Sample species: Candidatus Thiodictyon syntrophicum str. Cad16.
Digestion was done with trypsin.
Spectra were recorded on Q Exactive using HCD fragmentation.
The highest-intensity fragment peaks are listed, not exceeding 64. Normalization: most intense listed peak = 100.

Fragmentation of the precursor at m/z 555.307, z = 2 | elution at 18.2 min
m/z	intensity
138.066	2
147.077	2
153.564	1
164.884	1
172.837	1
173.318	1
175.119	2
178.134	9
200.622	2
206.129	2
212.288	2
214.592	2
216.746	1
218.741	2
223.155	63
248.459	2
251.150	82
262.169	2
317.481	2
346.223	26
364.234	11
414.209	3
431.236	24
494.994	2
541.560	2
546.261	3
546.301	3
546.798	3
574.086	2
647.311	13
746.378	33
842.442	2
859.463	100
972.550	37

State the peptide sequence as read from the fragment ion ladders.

Charge 2+ and m/z 555.307 put the neutral mass of the precursor at 1108.599 Da.

y fragments, read from the C-terminus, starting with one water and one proton (19.018):
y1 175.119: +156.101 = R
y 431.236: +256.117 = perhaps Q + Q
y 546.261: +115.025 = D
y 647.311: +101.050 = T
y 746.378: +99.067 = V
y 859.463: +113.085 = L/I
y 972.550: +113.087 = L/I
Gap between the last y ion and the whole peptide (MH+): 137.06 = H

b ladder as read from the N-terminus, with a proton (1.007) as the base:
b2 251.150: +250.143 = a gap that fits H + L/I (order open)
b3 364.234: +113.084 = L/I

Partial sequence: HLLVTD[256.117]R. I and L are not distinguished.

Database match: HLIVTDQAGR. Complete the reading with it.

QAG weighs 256.117, for the gap of 256.117.
Its calculated mass is 1108.599 Da, and the precursor gives 1108.599.

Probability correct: 0.99
Peaks accounted for: 859.46: y8, 251.15: b2, 223.16: a2, 972.55: y9, 746.38: y7, 346.22: b3-18, 431.24: y4, 647.31: y6, 364.23: b3, 546.80: p-17(2+), 546.30: p-18(2+), 414.21: y4-17, 546.26: y5, 842.44: y8-17, 175.12: y1